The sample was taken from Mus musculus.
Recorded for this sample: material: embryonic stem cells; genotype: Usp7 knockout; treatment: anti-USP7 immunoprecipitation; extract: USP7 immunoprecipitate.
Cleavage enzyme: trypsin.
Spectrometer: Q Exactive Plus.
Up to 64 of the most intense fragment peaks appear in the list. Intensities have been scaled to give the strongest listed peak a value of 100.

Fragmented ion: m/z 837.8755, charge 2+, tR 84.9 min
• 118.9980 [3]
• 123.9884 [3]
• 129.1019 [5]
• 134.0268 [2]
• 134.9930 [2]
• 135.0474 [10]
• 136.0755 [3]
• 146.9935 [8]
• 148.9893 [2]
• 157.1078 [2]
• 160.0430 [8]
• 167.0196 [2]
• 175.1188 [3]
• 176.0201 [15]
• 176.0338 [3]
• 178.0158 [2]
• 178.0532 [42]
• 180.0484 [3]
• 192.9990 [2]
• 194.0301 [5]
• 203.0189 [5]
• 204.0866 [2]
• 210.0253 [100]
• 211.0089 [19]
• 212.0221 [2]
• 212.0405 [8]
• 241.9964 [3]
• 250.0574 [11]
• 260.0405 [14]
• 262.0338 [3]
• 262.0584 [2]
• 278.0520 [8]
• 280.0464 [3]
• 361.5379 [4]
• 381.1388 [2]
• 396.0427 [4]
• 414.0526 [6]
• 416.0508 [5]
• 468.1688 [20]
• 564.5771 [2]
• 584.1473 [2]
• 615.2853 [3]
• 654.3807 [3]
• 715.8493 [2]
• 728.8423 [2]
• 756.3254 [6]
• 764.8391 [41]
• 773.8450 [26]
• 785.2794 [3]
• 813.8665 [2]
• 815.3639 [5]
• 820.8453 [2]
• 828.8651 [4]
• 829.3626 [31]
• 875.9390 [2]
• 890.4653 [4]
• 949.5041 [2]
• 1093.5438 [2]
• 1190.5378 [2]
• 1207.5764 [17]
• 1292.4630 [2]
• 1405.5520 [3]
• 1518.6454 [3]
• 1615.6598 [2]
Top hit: RIITYNEAMDSPDQ + a sodium ion in place of a proton (+21.982 Da) (site open) [90%]
Protein: FMR1-interacting protein NUFIP2 (Nufip2, Q5F2E7)
Residues: 679-692
Organism: Mus musculus
Identified fragments: Imm-Y 136.0755, y3 381.1388, y4 468.1688, b13-NH3++ 756.3254, b13++ 764.8391, y7 785.2794, prec-H2O++ 828.8651, prec-NH3++ 829.3626, b7 890.4653, b10-NH3 1190.5378, b10 1207.5764, y11 1292.4630, y12 1405.5520, y13 1518.6454